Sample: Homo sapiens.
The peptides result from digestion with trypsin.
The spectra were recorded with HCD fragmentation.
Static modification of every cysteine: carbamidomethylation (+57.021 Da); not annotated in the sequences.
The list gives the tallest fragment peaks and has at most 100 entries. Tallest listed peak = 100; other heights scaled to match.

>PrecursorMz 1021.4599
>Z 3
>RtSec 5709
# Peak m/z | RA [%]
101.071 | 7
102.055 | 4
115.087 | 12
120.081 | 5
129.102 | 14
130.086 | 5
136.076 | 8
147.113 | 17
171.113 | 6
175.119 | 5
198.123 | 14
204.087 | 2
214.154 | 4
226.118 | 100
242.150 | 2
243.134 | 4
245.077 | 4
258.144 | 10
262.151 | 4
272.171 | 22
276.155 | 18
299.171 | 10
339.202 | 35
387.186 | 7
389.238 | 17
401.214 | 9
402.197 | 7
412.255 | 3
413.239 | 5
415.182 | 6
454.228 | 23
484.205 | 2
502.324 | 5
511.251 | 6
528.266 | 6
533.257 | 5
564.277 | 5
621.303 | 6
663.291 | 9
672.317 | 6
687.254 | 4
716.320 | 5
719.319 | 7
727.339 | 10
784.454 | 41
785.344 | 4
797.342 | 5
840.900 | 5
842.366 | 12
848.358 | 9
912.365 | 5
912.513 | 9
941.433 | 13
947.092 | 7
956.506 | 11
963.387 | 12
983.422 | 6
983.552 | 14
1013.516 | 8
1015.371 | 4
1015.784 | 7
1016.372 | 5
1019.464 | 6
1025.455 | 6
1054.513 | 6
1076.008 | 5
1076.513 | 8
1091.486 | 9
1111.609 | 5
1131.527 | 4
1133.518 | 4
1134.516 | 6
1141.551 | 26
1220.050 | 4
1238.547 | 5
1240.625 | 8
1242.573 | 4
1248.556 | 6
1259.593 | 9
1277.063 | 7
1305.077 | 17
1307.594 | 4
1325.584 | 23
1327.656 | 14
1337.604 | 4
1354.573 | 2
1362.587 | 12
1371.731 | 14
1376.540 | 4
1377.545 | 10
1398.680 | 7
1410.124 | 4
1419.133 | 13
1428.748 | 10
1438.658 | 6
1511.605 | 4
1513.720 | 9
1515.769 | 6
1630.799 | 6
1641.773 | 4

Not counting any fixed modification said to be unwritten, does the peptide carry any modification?
Yes, the peptide carries deamidation on N4.

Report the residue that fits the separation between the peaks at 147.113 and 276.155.
Taking the difference yields 129.042, in agreement with glutamate (E), residue mass 129.043.

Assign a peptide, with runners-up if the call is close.
PQLN[Deamidated]GGGGDDLGANDELISFKDEGEQEEK
How sure: high, 99%
Other possibilities: none

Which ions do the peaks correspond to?
147.11: y(1), 276.16: y(2), 533.26: y(4), 719.32: y(6), 848.36: y(7), 963.39: y(8), 1091.49: y(9), 1238.55: y(10), 1325.58: y(11), 663.29: y(11)^2+, 1438.66: y(12), 840.90: y(14)^2+, 1019.46: y(18)^2+, 1076.01: y(19)^2+, 1133.52: y(20)^2+, 1305.08: y(25)^2+, 1362.59: y(26)^2+, 1419.13: y(27)^2+, 226.12: b(2), 339.20: b(3), 454.23: b(4), 511.25: b(5), 797.34: b(9), 912.37: b(10), 1025.46: b(11), 129.10: y(1)-H2O, 130.09: y(1)-NH3, 258.14: y(2)-H2O, 387.19: y(3)-H2O, 1410.12: y(27)-H2O^2+, 198.12: a(2), 1015.78: parent-NH3^3+, 171.11: internal LG, 214.15: internal QL-CO, 242.15: internal QL, 243.13: internal EL, 245.08: internal DE, 101.07: Imm-Q, 102.06: Imm-E, 120.08: Imm-F, 1076.51: y(19)^2+ 13C